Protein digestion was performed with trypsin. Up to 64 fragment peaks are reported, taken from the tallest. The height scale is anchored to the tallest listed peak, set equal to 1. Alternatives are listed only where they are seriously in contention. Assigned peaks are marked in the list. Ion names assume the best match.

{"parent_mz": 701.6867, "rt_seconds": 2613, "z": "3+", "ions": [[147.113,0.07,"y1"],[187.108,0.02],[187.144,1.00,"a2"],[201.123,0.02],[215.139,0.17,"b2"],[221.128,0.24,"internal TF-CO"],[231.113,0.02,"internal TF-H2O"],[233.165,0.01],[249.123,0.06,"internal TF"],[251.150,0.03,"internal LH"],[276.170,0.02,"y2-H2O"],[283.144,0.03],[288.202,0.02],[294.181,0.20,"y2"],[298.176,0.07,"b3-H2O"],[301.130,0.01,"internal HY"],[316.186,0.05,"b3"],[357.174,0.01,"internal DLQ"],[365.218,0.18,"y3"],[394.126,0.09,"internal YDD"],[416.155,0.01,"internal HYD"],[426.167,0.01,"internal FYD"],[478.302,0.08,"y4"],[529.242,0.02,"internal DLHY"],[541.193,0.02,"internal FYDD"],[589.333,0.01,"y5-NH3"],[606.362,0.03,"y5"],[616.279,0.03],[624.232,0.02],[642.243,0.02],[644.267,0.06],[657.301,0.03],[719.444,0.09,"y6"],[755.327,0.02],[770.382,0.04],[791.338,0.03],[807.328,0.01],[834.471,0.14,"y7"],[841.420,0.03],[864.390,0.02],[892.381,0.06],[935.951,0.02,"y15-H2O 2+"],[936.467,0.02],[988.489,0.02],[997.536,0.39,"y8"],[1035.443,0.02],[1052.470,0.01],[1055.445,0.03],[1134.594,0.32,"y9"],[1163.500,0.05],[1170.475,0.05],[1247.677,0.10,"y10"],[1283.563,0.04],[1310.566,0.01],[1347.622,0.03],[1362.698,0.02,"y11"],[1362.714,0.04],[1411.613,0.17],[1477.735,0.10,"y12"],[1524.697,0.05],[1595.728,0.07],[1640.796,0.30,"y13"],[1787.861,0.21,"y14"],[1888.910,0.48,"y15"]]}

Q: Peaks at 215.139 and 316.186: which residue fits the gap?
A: The residue mass of threonine (T) is 101.048, which matches the gap of 101.047.

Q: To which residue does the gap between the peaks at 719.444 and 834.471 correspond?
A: They sit 115.027 apart, and that matches aspartate (D) (residue mass 115.027).

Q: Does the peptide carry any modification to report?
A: None to report.

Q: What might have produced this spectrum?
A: TLTFYDDLHYDLQIAFK
Match confidence: 99%
Lower-ranked matches: n/a

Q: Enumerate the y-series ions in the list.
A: y1, y2, y3, y4, y5, y6, y7, y8, y9, y10, y11, y12, y13, y14 and y15.

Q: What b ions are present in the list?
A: b2 and b3.

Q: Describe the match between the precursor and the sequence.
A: The calculated m/z comes out at 701.6860, for an error of +1.1 ppm.